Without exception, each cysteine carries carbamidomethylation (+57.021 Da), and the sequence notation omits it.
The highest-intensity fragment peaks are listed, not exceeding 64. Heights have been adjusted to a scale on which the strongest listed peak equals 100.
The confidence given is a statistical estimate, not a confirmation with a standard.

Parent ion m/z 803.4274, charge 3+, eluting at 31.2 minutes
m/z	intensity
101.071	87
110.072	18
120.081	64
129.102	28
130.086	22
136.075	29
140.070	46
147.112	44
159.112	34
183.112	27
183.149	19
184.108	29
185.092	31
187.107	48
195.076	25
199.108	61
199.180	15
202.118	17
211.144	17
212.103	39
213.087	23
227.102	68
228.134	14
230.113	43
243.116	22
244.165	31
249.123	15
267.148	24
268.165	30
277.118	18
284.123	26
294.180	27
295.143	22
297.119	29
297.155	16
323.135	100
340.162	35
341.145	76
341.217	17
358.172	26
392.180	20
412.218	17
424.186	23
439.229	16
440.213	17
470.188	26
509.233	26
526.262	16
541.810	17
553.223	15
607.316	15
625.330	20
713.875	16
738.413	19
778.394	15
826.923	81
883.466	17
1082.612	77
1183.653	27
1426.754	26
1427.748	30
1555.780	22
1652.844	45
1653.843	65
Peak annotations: y1 +K at 147.112; y2 +F at 294.180; y8 at 1082.612; y8^2 at 541.810; y9 +T at 1183.653; y12 +GGE at 1426.754; y12^2 at 713.875; y13 +E at 1555.780; y13^2 at 778.394; y14 +P at 1652.844; y14^2 at 826.923; y15^2 +L at 883.466; b2 +QT at 230.113; b3 +Q at 358.172; y1-H2O at 129.102; y1-NH3 at 130.086; b2-H2O at 212.103; b2-NH3 at 213.087; b3-H2O at 340.162; b3-NH3 at 341.145; b4-H2O at 439.229; b4-NH3 at 440.213; b5-H2O at 526.262; b6-H2O at 625.330; b7-H2O at 738.413; a1 at 101.071; a2 at 202.118; internal-VS-CO at 159.112; internal-LP-CO at 183.149; internal-VS at 187.107; internal-TP at 199.108; internal-LP at 211.144; internal-PE at 227.102; internal-QV at 228.134; internal-FF-CO at 267.148; internal-PEG at 284.123; internal-FF at 295.143; internal-PEGGE at 470.188; Imm-F at 120.081; y12+i at 1427.748; y14+i at 1653.843
Best match: QTQVSVLPEGGETPLFRQFFK, almost certain, 99%
Modifications: none; Elemental formula: C111H170N28O32; Intensity explained: 70%; Backbone bonds with an ion: 10 of 20; Neutral mass: 2407.260 Da; Stretches of unproven order: Q1-T2, V4-V6, G10-E12, P14-F19

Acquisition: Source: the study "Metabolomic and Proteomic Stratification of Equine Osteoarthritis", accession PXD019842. The sample is from Equus caballus. Sample conditions: material: synovial fluid; extract: ProteoMiner depleted. Digested with trypsin. MS used: Q Exactive.